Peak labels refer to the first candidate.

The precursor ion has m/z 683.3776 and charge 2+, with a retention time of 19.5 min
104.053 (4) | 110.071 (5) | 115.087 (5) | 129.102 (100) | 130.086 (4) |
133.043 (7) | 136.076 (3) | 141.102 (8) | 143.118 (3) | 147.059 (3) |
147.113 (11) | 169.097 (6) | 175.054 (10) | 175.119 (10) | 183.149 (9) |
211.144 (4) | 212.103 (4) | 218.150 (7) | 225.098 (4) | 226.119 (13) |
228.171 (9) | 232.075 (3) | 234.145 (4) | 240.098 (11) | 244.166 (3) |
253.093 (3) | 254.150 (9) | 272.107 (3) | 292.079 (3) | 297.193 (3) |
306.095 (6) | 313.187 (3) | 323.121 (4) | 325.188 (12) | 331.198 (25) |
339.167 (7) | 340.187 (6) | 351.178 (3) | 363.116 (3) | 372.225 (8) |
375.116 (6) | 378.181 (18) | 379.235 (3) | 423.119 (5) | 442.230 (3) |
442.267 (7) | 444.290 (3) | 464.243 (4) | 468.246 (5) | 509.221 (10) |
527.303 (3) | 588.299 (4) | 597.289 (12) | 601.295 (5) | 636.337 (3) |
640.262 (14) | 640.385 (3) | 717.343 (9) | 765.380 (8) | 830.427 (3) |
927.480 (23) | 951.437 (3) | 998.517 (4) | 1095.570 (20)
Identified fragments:
147.113  y1
234.145  y2
331.198  y3
588.299  y5
717.343  y6
830.427  y7
927.480  y8
464.243  y8++
998.517  y9
1095.570  y10
129.102  y1-H2O
130.086  y1-NH3
313.187  y3-H2O
442.230  y4-H2O
254.150  b2-NH3
115.087  a1
297.193  internal KPA
340.187  internal PIE
379.235  internal PAPI
468.246  internal PIEQ
597.289  internal PIEQE
636.337  internal PAPIEQ
Suggested sequence: [Carbamyl]-VKPAPIEQEPSK (confidence 99%)
Mods: carbamylation on the N-terminus
Molecular formula: C60H100N16O20
Calculated monoisotopic mass: 1364.7300 Da
Precursor error: +7.8 ppm
Intensity explained: 50%
Bonds covered: 9 of 11
Source protein: Serine--tRNA ligase, cytoplasmic (SARS1, P49591)
Position in protein: 471-482
Organism: Homo sapiens

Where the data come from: Taxon: Homo sapiens. Experimental condition: clinical group: histologically normal; time: adult; material: CD4+ T cells; extract: basic reversed-phase peptide fractionation; method: basic reversed-phase fractionation, LTQ Orbitrap Velos; fraction: 12. Fragmentation = HCD.